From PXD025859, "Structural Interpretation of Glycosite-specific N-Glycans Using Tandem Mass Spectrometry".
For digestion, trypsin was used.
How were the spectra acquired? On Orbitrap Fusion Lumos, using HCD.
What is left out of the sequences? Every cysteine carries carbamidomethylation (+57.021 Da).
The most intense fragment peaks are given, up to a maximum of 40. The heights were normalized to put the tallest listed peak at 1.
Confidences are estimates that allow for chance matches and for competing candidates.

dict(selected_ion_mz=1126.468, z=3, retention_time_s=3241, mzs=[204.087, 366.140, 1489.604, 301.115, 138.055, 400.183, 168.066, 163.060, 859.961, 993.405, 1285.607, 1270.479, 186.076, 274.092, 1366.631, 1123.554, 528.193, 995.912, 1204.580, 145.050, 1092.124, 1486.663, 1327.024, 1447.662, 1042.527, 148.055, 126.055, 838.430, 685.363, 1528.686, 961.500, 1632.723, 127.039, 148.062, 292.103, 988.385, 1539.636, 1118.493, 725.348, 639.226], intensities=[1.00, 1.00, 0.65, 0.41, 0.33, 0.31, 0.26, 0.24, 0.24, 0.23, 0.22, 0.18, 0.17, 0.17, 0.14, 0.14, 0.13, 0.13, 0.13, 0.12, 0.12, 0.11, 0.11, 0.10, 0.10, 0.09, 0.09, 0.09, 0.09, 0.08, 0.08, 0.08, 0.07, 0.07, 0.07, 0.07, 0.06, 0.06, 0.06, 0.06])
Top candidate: DGQVPEVLGCGCDPHGSISSQCDAAGQCQCK
Conf.: 60%
Neutral mass: 3376.382 Da
Peak labels:
m/z 301.12: b3
m/z 400.18: b4
m/z 725.35: b7
m/z 838.43: b8
m/z 995.91: y18^2
m/z 1270.48: y23^2
m/z 1327.02: y24^2
m/z 1489.60: y27^2